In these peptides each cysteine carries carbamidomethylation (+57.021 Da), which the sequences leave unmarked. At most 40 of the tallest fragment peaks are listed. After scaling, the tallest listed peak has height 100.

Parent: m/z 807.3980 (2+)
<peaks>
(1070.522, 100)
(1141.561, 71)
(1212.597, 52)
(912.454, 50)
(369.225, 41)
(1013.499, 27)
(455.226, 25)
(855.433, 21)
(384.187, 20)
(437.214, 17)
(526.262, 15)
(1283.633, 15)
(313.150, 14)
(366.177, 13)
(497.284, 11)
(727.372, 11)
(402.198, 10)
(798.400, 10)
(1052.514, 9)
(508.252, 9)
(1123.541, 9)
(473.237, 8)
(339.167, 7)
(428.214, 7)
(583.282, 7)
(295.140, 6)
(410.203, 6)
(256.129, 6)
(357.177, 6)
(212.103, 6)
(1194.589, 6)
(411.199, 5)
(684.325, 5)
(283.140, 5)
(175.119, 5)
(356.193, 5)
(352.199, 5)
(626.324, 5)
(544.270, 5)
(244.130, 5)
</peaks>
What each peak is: y1 +R = 175.119 | y3 +PP = 369.225 | y4 +Q = 497.284 | y5 +E = 626.324 | y6 +T = 727.372 | y8 +GA = 855.433 | y9 +G = 912.454 | y10 +T = 1013.499 | y11 +G = 1070.522 | y12 +A = 1141.561 | y13 +A = 1212.597 | y14 +A = 1283.633 | b5 = 402.198 | b6 +A = 473.237 | b7 +A = 544.270 | y3-NH3 = 352.199 | y11-H2O = 1052.514 | y12-H2O = 1123.541 | y13-H2O = 1194.589 | b3-H2O = 212.103 | b4-H2O = 313.150 | b5-H2O = 384.187 | b6-H2O = 455.226 | b7-H2O = 526.262 | b8-H2O = 583.282 | b9-H2O = 684.325 | internal TAA = 244.130
Top hit: AGTTAAAGTGGATEQPPR
Confidence in the match: secure
Elemental formula: C65H108N22O26 | Calculated monoisotopic mass: 1612.7805 Da | Precursor mass error: +0.6 ppm | Backbone bonds with an ion: 12 of 17 | Measured neutral mass: 1612.781 Da | Residues the ladder does not order: A1-T4, G11-A12

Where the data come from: Sample organism: Homo sapiens. Fragmentation was done with HCD.